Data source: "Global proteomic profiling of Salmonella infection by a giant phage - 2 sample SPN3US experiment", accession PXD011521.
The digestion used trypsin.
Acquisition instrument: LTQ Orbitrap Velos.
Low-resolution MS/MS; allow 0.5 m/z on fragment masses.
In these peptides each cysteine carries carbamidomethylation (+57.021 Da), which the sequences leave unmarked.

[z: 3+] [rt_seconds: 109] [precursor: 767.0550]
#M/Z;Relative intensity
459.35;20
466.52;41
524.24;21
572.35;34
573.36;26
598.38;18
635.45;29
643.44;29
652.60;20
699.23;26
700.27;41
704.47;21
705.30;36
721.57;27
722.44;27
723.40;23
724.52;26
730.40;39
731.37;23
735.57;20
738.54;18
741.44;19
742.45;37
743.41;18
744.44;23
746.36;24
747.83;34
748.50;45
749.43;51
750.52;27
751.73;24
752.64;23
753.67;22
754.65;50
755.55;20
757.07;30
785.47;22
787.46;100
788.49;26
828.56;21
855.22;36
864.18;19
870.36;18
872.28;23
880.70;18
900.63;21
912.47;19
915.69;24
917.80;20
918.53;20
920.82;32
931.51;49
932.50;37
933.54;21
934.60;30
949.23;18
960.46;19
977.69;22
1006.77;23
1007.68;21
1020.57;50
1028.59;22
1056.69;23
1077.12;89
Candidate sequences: {"ENPQSWQETLGEIGSAIQALK": "99%"}
Elemental formula: C100H159N27O35
Calculated mass: 2298.1492 Da
Precursor mass error: -2.6 ppm
Observed mass: 2298.143 Da
Labelled peaks: y4 = 459.35, y5 = 572.35, y6 = 643.44, b12^2+ = 700.27, y7 = 730.40, y7 iso1 = 731.37, b6 = 742.45, b6 iso1 = 743.41, b13-H2O^2+ = 747.83, b13^2+ = 757.07, b14^2+ = 785.47, y8 = 787.46, y8 iso1 = 788.49, b7 = 870.36, y9 = 900.63, b17^2+ = 920.82, b19^2+ = 1020.57, y19^2+ = 1028.59, b20^2+ = 1077.12